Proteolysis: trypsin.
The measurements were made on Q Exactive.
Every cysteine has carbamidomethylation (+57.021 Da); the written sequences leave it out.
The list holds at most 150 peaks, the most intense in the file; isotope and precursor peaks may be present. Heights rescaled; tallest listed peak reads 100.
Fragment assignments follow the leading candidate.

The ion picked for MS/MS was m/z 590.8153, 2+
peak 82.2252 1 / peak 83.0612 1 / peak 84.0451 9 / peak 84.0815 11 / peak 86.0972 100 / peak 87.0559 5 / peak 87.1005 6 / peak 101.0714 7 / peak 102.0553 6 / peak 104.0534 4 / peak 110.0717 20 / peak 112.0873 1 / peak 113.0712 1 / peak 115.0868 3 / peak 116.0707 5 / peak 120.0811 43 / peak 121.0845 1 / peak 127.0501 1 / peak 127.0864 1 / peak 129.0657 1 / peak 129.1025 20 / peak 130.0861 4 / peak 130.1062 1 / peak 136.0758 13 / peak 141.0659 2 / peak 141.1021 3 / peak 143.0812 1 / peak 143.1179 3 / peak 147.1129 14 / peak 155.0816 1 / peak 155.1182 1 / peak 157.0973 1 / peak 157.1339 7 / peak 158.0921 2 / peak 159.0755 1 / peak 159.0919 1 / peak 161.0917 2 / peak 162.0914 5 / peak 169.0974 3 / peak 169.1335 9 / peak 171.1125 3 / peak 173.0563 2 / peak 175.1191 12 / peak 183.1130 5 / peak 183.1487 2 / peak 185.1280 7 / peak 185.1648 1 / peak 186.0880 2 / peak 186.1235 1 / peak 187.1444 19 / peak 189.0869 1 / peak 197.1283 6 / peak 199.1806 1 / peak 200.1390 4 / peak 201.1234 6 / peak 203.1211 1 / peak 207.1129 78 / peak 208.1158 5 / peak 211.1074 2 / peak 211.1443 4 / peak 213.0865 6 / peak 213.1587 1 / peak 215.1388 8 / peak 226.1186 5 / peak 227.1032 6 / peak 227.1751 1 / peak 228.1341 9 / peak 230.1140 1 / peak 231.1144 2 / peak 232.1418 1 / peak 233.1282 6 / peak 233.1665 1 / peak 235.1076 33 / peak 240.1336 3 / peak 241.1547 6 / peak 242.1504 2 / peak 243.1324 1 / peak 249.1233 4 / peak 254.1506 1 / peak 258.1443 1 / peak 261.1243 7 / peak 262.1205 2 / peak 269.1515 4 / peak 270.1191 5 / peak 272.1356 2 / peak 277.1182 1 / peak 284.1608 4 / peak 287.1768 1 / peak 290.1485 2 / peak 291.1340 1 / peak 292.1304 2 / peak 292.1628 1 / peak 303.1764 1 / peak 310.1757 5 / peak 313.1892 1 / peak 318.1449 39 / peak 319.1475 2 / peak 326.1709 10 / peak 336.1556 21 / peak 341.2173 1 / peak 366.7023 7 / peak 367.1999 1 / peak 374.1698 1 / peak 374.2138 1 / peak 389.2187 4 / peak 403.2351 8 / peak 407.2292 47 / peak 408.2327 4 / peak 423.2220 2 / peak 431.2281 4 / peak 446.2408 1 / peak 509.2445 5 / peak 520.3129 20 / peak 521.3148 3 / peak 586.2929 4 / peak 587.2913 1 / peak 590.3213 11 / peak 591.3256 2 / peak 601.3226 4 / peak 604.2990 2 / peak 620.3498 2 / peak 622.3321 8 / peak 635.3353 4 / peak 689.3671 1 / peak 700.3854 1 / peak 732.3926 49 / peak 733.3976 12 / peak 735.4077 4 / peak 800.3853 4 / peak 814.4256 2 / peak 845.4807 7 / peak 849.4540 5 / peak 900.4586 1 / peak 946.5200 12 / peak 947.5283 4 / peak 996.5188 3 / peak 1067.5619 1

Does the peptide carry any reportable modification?
Modifications to report: none.

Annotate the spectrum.
84.0815 → Imm-K-NH3
86.0972 → Imm-L/I
87.1005 → Imm-L/I isotope
120.0811 → Imm-F
121.0845 → Imm-F isotope
129.1025 → y1-H2O
130.0861 → y1-NH3
130.1062 → y1-H2O isotope
136.0758 → Imm-Y
147.1129 → y1
183.1487 → int(LP-CO)
187.1444 → int(TL-CO)
197.1283 → int(TL-H2O)
207.1129 → a2
208.1158 → a2 isotope
211.1443 → int(LP)
213.0865 → int(PD)
215.1388 → int(TL)
231.1144 → int(FT-H2O)
233.1282 → int(PY-CO)
235.1076 → b2
249.1233 → int(FT)
261.1243 → int(PY)
292.1628 → y2-H2O
310.1757 → y2
318.1449 → b3-H2O
319.1475 → b3-H2O isotope
326.1709 → int(LPD)
336.1556 → b3
366.7023 → y6^2
389.2187 → y3-H2O
407.2292 → y3
408.2327 → y3 isotope
423.2220 → int(PDLP)
431.2281 → b4-H2O
520.3129 → y4
521.3148 → y4 isotope
635.3353 → y5
732.3926 → y6
733.3976 → y6 isotope
845.4807 → y7
946.5200 → y8
947.5283 → y8 isotope

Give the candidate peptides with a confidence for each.
SFTLPDLPYK
Estimated confidence: confident

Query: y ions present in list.
y1, y2, y3, y4, y5, y6, y7 and y8.